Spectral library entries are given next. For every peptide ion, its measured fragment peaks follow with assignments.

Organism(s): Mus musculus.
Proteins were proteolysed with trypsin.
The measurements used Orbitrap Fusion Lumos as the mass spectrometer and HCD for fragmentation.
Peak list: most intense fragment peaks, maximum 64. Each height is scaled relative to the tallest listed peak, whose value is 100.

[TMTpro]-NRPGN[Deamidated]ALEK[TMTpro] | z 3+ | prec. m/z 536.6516
178.2585 | 2,
230.1706 | 5,
270.1088 | 3 internal PGN[Deamidated],
274.1864 | 1,
288.1834 | 4 b2++,
305.2148 | 3 cleaved tag,
373.7340 | 2,
374.2257 | 17,
386.7416 | 12,
388.2889 | 2,
422.2333 | 4,
422.7340 | 100 b5++,
451.3207 | 9 y1,
458.2530 | 2 b6++,
533.3406 | 1,
558.3326 | 5 b2-NH3,
575.3605 | 1 b2,
579.3170 | 2 b8++,
580.3636 | 7 y2,
588.3215 | 3,
592.3288 | 2,
608.3625 | 1,
609.3691 | 1,
610.3683 | 1,
652.3720 | 2,
684.3258 | 5,
687.3365 | 6,
688.3381 | 7,
688.8870 | 1,
689.3442 | 9,
689.8914 | 3,
690.3414 | 9,
693.4481 | 5 y3,
712.4081 | 1 b4-NH3,
714.3314 | 1,
715.8940 | 1,
716.9030 | 1,
717.4015 | 2,
718.3397 | 1,
718.4042 | 3,
724.4055 | 9,
725.9109 | 13,
726.4123 | 15,
726.9149 | 22,
727.4146 | 23,
741.9108 | 1,
747.4445 | 3,
763.4826 | 2,
764.4853 | 44 y4,
827.4337 | 2 b5-NH3,
833.5070 | 1,
844.4619 | 9 b5,
898.4717 | 2 b6-NH3,
1033.5869 | 2 y7,
1157.6251 | 1 b8,
1280.6793 | 1,
1281.6826 | 1,
1287.6667 | 3,
1291.6863 | 1,
1293.6888 | 4,
1295.6919 | 4,
1297.7065 | 5,
1299.7010 | 5,
1328.6991 | 1
How sure: almost certain, 99%

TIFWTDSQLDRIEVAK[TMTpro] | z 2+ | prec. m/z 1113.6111
104.7658 | 4,
112.8960 | 5,
119.7408 | 7,
120.0807 | 7 immonium F,
120.7869 | 5,
159.0916 | 8 immonium W,
176.1065 | 8,
178.2572 | 100,
178.2671 | 28,
180.2798 | 6,
186.0899 | 7,
187.1440 | 23 a2,
215.1388 | 17 b2,
230.1698 | 20,
303.9190 | 8,
362.2063 | 14 b3,
424.1498 | 7,
451.3203 | 21 y1,
510.3309 | 25,
522.3571 | 15 y2,
524.4876 | 8,
621.4282 | 11 y3,
694.4586 | 8,
731.9310 | 24 y10++,
750.4694 | 9 y4,
829.3183 | 9,
831.8386 | 9,
850.7894 | 8,
862.5270 | 10,
864.5397 | 8,
933.0063 | 13 y13++,
953.8593 | 8,
1019.6533 | 13 y6,
1489.1119 | 10,
1605.7839 | 12 b13
How sure: almost certain, 99%

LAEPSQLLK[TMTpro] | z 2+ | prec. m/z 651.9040
101.0710 | 7 immonium Q,
102.0549 | 3 immonium E,
110.0714 | 5,
120.0807 | 2,
136.0757 | 2,
157.0974 | 4 internal PS-CO,
157.1336 | 13 a2,
175.1191 | 4,
178.2571 | 6,
185.0922 | 8 internal PS,
185.1286 | 21 b2,
197.1286 | 2,
201.0870 | 3 internal AE,
202.1187 | 3,
209.0924 | 4 internal EP-H2O,
210.0253 | 4,
214.1552 | 4 internal QL-CO,
216.0981 | 12 internal SQ,
226.0821 | 2,
227.1028 | 3 internal EP,
230.1703 | 7,
242.1496 | 4 internal QL,
282.7062 | 4,
284.1609 | 3,
295.1403 | 18 internal PSQ-H2O,
305.2148 | 7 cleaved tag,
312.1561 | 2,
313.1511 | 30 internal PSQ,
314.1712 | 4 b3,
323.2252 | 6,
329.1817 | 5 internal SQL,
338.1819 | 3,
348.2566 | 2,
359.0287 | 5,
360.0292 | 6,
388.2889 | 6,
394.2721 | 8,
398.2402 | 7,
406.1727 | 2,
408.2247 | 2,
409.2084 | 3,
424.1832 | 10,
426.2352 | 18 internal PSQL,
450.3187 | 3,
451.3204 | 100 y1,
461.3031 | 2,
486.8068 | 4 y6-NH3++,
495.3200 | 16 y6++,
511.3241 | 6,
537.2677 | 6,
539.3195 | 4 internal PSQLL,
563.4021 | 2,
564.4047 | 100 y2,
626.3159 | 3 b6,
643.3729 | 3,
677.4893 | 48 y3,
689.3450 | 3,
788.5222 | 9 y4-NH3,
805.5476 | 10 y4,
874.5695 | 2 y5-H2O,
875.5524 | 2 y5-NH3,
892.5797 | 16 y5,
902.5641 | 3,
989.6332 | 19 y6
How sure: almost certain, 99%